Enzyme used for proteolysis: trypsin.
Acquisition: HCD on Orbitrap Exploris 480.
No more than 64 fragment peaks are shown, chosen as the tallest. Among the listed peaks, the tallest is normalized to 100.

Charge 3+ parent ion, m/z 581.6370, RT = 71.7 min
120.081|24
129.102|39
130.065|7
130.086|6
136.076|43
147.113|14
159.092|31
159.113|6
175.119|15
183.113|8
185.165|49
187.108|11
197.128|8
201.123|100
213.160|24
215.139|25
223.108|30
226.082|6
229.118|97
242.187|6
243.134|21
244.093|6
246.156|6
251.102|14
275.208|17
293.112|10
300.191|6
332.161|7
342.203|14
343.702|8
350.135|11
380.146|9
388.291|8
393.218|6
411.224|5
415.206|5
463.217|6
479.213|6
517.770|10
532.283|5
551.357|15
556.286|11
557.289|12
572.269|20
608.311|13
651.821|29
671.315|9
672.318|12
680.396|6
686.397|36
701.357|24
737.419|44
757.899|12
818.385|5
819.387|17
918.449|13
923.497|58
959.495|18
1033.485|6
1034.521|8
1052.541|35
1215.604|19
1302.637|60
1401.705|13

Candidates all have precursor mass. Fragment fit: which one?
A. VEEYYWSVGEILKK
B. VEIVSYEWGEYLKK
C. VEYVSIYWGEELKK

Answer B: VEIVSYEWGEYLKK.

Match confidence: 0.99
Marked peaks:
* 147.113 = y1
* 275.208 = y2
* 388.291 = y3
* 551.357 = y4
* 680.396 = y5
* 737.419 = y6
* 923.497 = y7
* 1052.541 = y8
* 1215.604 = y9
* 608.311 = y9++
* 1302.637 = y10
* 651.821 = y10++
* 1401.705 = y11
* 701.357 = y11++
* 757.899 = y12++
* 229.118 = b2
* 342.203 = b3
* 129.102 = y1-H2O
* 130.086 = y1-NH3
* 517.770 = y8-H2O++
* 201.123 = a2
* 159.113 = VS-CO internal
* 185.165 = IV-CO internal
* 187.108 = VS internal
* 213.160 = IV internal
* 215.139 = EI-CO internal
* 223.108 = SY-CO internal
* 242.187 = LK internal
* 243.134 = EI internal
* 251.102 = SY internal
* 293.112 = YE internal
* 300.191 = IVS internal
* 350.135 = GEY internal
* 380.146 = SYE internal
* 463.217 = GEYL internal
* 479.213 = VSYE internal
* 136.076 = imm(Y)
* 159.092 = imm(W)